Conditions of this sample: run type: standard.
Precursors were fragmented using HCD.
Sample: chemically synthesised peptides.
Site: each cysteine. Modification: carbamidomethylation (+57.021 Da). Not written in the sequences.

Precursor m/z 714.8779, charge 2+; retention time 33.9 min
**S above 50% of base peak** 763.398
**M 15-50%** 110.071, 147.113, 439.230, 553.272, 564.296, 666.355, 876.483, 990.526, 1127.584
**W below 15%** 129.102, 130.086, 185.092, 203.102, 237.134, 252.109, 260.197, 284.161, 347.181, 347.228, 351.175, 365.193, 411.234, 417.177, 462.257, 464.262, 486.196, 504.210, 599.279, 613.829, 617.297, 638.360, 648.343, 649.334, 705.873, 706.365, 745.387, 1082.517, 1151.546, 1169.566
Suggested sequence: TTVHNIPGFDSIK
Certainty: 99%
Formula: C64H101N17O20
Theoretical neutral mass: 1427.7409 Da
Error: +0.3 ppm
Order taken from the database: P7-F9
Peak annotations: y_1 (147.113); y_2 (260.197); y_3 (347.228); y_4 (462.257); y_8 (876.483); y_9 (990.526); y_10 (1127.584); y_10++ (564.296); y_11++ (613.829); b_2 (203.102); b_4 (439.230); b_5 (553.272); b_6 (666.355); b_10 (1082.517); b_11 (1169.566); y_1-H2O (129.102); y_1-NH3 (130.086); b_2-H2O (185.092); b_3-H2O (284.161); b_6-H2O (648.343); b_6-NH3 (649.334); b_11-H2O (1151.546); a_4 (411.234); a_6 (638.360); precursor-H2O++ (705.873); precursor-NH3++ (706.365); int(VH) (237.134); int(HN) (252.109); int(VHN) (351.175); int(HNI) (365.193); int(PGFD) (417.177); int(VHNI) (464.262); int(PGFDS) (504.210); int(PGFDSI) (617.297); imm H (110.071)